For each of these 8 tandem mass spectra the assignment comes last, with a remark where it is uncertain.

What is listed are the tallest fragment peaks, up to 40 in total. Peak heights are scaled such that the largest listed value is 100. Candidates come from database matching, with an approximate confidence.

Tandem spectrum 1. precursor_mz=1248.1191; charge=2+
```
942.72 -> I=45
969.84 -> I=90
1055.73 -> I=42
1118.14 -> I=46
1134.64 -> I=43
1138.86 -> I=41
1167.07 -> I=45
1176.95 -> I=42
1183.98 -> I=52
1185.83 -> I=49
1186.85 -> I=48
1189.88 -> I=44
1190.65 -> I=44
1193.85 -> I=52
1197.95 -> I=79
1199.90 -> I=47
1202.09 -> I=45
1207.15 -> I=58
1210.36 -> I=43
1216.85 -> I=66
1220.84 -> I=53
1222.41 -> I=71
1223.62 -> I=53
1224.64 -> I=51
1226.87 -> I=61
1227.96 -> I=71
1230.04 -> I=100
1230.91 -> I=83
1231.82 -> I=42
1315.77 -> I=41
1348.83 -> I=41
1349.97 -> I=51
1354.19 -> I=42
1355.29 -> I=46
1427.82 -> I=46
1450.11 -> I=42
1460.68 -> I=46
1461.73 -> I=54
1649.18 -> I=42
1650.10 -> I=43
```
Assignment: AILGGVYTAAEVYMLTDYSPGFR isolated at M+1, probability 60%
Matched peaks: 1055.73: y9

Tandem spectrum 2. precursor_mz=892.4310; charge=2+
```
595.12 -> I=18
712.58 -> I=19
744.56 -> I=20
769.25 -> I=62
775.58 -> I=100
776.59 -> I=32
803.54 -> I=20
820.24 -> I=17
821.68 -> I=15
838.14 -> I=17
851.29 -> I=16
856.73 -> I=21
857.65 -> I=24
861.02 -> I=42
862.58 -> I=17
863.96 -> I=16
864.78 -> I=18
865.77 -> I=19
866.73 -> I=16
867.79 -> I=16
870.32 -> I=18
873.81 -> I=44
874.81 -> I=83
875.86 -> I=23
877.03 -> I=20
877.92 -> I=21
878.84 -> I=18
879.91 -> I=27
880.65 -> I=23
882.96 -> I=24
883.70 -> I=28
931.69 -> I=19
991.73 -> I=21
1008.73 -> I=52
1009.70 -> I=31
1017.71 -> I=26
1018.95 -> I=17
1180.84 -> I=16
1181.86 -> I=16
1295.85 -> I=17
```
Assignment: VFLGADYNQPM[+15.9949]EVQR isolated at M+1, probability 99%
Elemental formula: C78H119N21O25S | Share of listed intensity explained: 41% | Cleavages seen: 7 of 14
Matched peaks: 775.58: y6, 1017.71: y8, 1180.84: y9, 1295.85: y10, 712.58: y12^2, 769.25: y13^2, 880.65: b8, 1008.73: b9, 862.58: b8-18, 991.73: b9-17, 882.96: prec-18^2, 776.59: y6+i, 1009.70: b9+i

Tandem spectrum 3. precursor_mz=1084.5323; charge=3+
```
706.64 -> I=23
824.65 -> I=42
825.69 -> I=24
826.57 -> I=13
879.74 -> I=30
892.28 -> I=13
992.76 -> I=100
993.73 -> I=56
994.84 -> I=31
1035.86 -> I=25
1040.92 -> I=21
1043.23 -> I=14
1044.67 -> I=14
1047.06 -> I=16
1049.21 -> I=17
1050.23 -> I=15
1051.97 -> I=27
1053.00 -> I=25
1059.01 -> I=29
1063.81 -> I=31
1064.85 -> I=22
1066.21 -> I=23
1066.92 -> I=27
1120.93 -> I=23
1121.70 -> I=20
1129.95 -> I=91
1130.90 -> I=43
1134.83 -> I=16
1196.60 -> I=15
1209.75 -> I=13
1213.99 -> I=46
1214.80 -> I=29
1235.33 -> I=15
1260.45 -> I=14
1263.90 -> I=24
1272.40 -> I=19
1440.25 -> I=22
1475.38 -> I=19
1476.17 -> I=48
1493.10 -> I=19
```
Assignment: KSEEEVKGEESIQGVQTQEAAPAPPEEAPGK isolated at M+2, probability 65%; KSEEEVKGEESIQ[+0.9840]GVQTQEAAPAPPEEAPGK isolated at M+1, probability 10%; KSEEEVKGEESIQGVQ[+0.9840]TQEAAPAPPEEAPGK isolated at M+1, probability 10%
Matched peaks under the best match: 824.65: y8, 992.76: y10, 1063.81: y11, 1134.83: y12, 1263.90: y13, 1493.10: y15, 879.74: b16^2, 1129.95: b21^2, 1213.99: b23^2, 1475.38: b28^2, 1120.93: b21-18^2, 825.69: y8+i, 993.73: y10+i, 1064.85: y11+i

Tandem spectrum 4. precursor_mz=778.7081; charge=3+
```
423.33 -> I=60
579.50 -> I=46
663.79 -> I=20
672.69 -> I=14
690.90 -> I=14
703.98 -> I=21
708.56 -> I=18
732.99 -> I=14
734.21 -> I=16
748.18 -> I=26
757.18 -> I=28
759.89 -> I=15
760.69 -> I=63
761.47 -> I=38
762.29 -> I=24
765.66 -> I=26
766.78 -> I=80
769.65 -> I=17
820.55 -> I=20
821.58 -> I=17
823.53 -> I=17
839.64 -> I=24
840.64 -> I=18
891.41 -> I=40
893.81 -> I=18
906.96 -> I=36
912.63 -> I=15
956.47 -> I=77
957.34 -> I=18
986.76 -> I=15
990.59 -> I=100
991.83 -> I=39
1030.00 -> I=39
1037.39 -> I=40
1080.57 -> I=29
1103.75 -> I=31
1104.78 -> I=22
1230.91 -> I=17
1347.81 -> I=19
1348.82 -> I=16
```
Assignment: LEGEDYLAVIDEFMEGVFTR isolated at M+1, probability 90%
Elemental formula: C105H157N23O35S | Share of listed intensity explained: 34% | Cleavages seen: 8 of 19
Matched peaks: 423.33: y3, 579.50: y5, 708.56: y6, 839.64: y7, 986.76: y8, 672.69: y11^2, 820.55: b7, 990.59: b9, 1103.75: b10, 1347.81: b12, 748.18: b13^2, 1104.78: b10+i, 1348.82: b12+i

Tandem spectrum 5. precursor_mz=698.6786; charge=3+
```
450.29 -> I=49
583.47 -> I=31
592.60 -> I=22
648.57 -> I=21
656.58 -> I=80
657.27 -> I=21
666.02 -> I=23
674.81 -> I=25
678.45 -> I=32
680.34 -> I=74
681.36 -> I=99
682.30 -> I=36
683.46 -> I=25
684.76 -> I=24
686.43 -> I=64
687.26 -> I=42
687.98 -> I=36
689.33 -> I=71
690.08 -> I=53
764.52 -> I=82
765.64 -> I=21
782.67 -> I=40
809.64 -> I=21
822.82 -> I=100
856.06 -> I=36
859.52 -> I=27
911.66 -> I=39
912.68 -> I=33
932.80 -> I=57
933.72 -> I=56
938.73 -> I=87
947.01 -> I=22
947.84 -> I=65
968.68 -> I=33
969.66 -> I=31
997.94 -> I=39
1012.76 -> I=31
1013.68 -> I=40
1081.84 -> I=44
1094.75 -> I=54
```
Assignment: VTFGDYVWITFDQAFQR isolated at M+1, probability 99%
Elemental formula: C100H137N23O27 | Share of listed intensity explained: 33% | Cleavages seen: 8 of 16
Matched peaks: 450.29: y3, 764.52: y6, 911.66: y7, 1012.76: y8, 656.58: y10^2, 947.01: y15^2, 997.94: y16^2, 782.67: b7, 968.68: b8, 1081.84: b9, 822.82: b14^2, 765.64: y6+i

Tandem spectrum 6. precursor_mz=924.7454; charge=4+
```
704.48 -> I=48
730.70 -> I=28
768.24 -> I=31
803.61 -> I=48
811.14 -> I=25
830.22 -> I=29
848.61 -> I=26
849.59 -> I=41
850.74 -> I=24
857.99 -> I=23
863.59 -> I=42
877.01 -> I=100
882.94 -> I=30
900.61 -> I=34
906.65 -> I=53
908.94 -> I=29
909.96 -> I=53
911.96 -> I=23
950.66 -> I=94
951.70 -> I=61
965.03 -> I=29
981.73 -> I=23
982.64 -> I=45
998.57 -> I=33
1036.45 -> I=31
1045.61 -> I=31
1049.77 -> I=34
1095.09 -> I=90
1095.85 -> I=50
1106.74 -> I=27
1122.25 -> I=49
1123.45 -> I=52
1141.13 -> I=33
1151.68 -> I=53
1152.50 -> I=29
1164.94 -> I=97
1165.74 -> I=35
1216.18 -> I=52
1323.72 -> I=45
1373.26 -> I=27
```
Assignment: VVSN[+0.9840]RDPLKLPWGELGVDLVIEGTGVFVDQEGAGK isolated at M+1, probability 85%; VVSNRDPLKLPWGELGVDLVIEGTGVFVDQEGAGK isolated at M+2, probability 5%
Elemental formula: C166H264N42O53 | Share of listed intensity explained: 49% | Cleavages seen: 11 of 34
Matched peaks under the best match: 704.48: y7, 803.61: y8, 950.66: y9, 1049.77: y10, 1106.74: y11, 1045.61: b19^2, 1095.09: b20^2, 730.70: b20^3, 1151.68: b21^2, 1216.18: b22^2, 1323.72: b25^2, 1373.26: b26^2, 965.03: b27^3, 1122.25: b31^3, 1164.94: b33^3, 908.94: y18-18^2 or y18-17^2, 951.70: y9+i

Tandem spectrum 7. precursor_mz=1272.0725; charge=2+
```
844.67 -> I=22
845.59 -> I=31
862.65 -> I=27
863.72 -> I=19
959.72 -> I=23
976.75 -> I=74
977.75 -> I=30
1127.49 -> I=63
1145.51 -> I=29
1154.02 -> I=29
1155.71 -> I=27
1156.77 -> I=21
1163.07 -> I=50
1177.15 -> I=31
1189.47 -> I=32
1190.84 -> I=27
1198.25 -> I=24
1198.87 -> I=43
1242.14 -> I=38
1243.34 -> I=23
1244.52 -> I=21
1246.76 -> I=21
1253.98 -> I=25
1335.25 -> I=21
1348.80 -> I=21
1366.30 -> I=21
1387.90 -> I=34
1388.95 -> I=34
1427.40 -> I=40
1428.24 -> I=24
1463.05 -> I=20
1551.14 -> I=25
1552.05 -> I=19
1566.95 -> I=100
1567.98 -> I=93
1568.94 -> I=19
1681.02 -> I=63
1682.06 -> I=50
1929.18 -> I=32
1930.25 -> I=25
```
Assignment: VDQTGITFNPWQYDDSSVQAAAE isolated at M+1, probability 25%; VDQTGITFN[+0.9840]PWQYDDSSVQAAAE, probability 15%; VDQTGITFNPWQ[+0.9840]YDDSSVQAAAE, probability 5%; VDQTGITFNPWQYDDSSVQ[+0.9840]AAAE, probability 5%
Matched peaks under the best match: 1155.71: y11, 1566.95: y14, 1681.02: y15, 1929.18: y17, 862.65: b8, 976.75: b9, 1387.90: b12, 844.67: b8-18, 845.59: b8-17, 959.72: b9-17, 863.72: b8+i, 977.75: b9+i, 1156.77: y11+i, 1388.95: b12+i, 1567.98: y14+i, 1682.06: y15+i, 1930.25: y17+i

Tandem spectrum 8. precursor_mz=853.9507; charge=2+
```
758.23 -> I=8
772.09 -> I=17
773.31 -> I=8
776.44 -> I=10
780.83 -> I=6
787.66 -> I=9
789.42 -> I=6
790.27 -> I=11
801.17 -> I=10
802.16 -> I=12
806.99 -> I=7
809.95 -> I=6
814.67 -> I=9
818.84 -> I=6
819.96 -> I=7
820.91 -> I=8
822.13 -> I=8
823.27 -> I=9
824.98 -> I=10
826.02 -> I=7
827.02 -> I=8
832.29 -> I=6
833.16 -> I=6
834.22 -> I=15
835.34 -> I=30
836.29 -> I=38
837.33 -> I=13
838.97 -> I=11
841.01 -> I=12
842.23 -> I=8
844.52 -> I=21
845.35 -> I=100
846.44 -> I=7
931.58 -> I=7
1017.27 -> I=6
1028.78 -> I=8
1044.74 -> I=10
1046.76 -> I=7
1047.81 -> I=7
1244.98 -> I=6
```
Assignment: QVAYTVIRDENGNVK isolated at M+1, probability 65%
Matched peaks: 1044.74: y9, 789.42: y14^2, 844.52: prec-18^2, 845.35: prec-17^2

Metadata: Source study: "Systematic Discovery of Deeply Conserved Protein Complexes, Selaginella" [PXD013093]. Sample organism: Selaginella moellendorffii. Co-fractionation mass spectrometry of a native protein extract from the spike moss Selaginella moellendorffii to discover conserved protein complexes. One extract from green tissue was separated by size exclusion chromatography and by a triple-column ion exchange series, and each fraction was analysed by LC-MS/MS. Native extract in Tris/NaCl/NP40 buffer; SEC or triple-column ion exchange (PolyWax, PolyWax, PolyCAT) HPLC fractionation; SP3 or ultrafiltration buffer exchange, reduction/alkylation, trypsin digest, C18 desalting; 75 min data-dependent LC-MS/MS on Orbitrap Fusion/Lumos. enzyme=trypsin. MS/MS acquired on Orbitrap Fusion Lumos. Expect fragment mass errors of up to 0.5 m/z.